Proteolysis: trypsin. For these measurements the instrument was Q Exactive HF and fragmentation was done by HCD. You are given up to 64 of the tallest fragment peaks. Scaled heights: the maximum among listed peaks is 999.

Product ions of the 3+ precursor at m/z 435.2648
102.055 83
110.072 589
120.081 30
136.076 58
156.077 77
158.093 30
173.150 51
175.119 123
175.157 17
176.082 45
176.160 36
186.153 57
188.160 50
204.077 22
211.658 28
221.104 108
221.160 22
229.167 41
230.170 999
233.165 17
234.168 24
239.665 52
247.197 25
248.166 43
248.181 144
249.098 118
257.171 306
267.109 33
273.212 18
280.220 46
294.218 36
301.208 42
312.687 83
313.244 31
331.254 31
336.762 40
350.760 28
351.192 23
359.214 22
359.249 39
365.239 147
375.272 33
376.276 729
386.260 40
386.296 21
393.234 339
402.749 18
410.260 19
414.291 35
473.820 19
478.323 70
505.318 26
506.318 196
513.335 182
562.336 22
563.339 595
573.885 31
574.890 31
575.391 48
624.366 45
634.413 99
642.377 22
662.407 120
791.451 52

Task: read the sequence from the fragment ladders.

Precursor m/z = 435.2648, charge = 3+, neutral mass = 1302.773 Da.

y ladder, read from the C-terminal end, beginning with water plus a proton (19.018):
y1 376.276: +357.258 = K(+229.16)
y2 513.335: +137.059 = H
y3 642.377: +129.042 = E
Last y ion to whole peptide (MH+): 661.40 = residues left unassigned

b series (read from the N-terminus; start 1.007, a proton):
b1 393.234: +392.227 = Y with the terminal +229.16
b2 506.318: +113.084 = L/I
b3 563.339: +57.021 = G
b4 662.407: +99.068 = V
b5 791.451: +129.044 = E
Subtract the last b ion from the whole peptide (MH+, less water): 494.32 = a gap that may be H + K(+229.16) (this step gives no order)

Matched to [+229.1629]-YIGVEHK[+229.1629], 1302.770 Da calc. Note that the steps do not separate L from I.

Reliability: 0.99
What each peak is: 376.28 = y1, 513.34 = y2, 257.17 = y2^2, 642.38 = y3, 393.23 = b1, 506.32 = b2, 563.34 = b3, 662.41 = b4, 791.45 = b5, 359.25 = y1-NH3, 624.37 = y3-H2O, 312.69 = y3-H2O^2, 365.24 = a1, 478.32 = a2, 634.41 = a4, 249.10 = int. EH-H2O, 267.11 = int. EH, 102.06 = Imm-E, 110.07 = Imm-H, 136.08 = Imm-Y, 230.17 = tag ion